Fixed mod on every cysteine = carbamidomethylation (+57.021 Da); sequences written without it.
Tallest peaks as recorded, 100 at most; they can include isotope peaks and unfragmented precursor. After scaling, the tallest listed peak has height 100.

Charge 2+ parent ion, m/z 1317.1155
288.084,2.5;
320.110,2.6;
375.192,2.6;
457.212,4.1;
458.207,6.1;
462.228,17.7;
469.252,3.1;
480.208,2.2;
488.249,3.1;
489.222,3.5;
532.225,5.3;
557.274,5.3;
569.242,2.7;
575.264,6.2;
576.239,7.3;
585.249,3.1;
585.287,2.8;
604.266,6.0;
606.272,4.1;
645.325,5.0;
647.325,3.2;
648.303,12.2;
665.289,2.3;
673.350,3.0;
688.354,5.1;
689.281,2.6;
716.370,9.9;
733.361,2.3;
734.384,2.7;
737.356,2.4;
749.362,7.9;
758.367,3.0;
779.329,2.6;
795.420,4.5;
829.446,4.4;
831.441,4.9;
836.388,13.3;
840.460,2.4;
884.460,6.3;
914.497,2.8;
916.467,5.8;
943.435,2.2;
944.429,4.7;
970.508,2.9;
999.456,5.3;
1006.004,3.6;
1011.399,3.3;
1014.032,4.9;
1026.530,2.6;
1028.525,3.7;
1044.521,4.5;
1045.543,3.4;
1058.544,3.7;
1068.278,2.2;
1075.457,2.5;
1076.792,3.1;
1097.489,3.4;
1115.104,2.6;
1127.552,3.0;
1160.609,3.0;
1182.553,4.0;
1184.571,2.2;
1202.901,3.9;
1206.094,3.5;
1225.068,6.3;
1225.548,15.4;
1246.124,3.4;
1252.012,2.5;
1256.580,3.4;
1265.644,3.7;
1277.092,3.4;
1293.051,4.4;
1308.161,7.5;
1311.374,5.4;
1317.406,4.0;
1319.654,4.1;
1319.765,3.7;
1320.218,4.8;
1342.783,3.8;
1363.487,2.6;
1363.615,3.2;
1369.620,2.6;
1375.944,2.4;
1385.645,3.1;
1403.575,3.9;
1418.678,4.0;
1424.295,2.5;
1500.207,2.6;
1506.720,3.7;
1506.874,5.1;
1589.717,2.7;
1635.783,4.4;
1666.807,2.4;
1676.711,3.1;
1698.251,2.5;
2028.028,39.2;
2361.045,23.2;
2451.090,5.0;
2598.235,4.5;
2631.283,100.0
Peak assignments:
* 462.228 = y4
* 648.303 = y5
* 716.370 = b7
* 749.362 = y6
* 829.446 = b8
* 836.388 = y7
* 916.467 = b9
* 999.456 = y8
* 1026.530 = b10-18
* 1044.521 = b10
* 1097.489 = y18^2
* 1225.068 = y21^2
* 1589.717 = y13
What it could be: {"ALSPAFELSQWSSTEYSTWAESR": "99%"}
PTMs: none
Calculated mass: 2632.2082 Da
Error: +3.1 ppm
Cleavages seen: 11 of 22
Neutral mass: 2632.216 Da
Residues whose order the peaks leave open: A1-L2, S3-A5, F6-E7, W11-E15, A20-R23

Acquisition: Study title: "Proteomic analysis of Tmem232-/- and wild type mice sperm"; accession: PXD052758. The origin of the sample is Mus musculus. Digestion protease: trypsin. Measured on timsTOF Pro. Fragment peaks have been charge-reduced to 1+ wherever their charge could be determined.